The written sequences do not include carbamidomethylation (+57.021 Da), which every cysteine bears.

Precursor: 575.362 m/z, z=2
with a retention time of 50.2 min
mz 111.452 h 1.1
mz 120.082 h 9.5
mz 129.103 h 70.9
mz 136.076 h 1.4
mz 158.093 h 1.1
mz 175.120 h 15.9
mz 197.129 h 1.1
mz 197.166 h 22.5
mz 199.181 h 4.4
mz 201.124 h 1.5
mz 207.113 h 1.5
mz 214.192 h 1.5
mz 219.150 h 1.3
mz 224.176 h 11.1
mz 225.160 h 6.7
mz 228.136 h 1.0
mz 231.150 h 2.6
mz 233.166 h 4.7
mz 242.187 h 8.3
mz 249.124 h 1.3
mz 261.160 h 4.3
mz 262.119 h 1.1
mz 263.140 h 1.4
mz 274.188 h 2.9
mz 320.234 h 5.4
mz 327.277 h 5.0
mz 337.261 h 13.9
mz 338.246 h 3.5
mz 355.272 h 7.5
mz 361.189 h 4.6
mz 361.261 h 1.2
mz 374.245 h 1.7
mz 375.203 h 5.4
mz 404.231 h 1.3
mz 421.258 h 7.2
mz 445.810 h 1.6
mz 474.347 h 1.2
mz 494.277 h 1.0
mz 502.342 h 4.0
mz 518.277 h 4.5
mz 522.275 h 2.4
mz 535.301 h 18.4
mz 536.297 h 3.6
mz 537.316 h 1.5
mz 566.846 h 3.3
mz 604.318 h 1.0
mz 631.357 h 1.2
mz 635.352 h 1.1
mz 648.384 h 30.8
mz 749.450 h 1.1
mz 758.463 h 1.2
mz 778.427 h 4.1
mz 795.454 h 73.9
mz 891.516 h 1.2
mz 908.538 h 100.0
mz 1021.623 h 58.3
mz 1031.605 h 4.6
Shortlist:
1) KLIFLNFVR (confidence 0.99)
Modified residues: none
Elemental formula: C57H92N14O11
Matched intensity: 76%
Bond coverage: 8 of 8
Species: Homo sapiens
Precursor neutral mass: 1148.709 Da
Order not shown by the fragments: none
Assignments: 175.120 y1, 274.188 y2, 421.258 y3, 535.301 y4, 648.384 y5, 795.454 y6, 908.538 y7, 1021.623 y8, 242.187 b2, 355.272 b3, 502.342 b4, 158.093 y1-NH3, 404.231 y3-NH3, 518.277 y4-NH3, 631.357 y5-NH3, 778.427 y6-NH3, 891.516 y7-NH3, 224.176 b2-H2O, 225.160 b2-NH3, 337.261 b3-H2O, 338.246 b3-NH3, 214.192 a2, 327.277 a3, 474.347 a4, 566.846 precursor-NH3^2, 228.136 internal LN, 233.166 internal IF-CO, 261.160 internal IF, 262.119 internal NF, 361.189 internal NFV, 374.245 internal LIF, 375.203 internal FLN, 522.275 internal FLNF, 120.082 F immonium

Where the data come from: The sample comes from Homo sapiens. Fragmentation: HCD.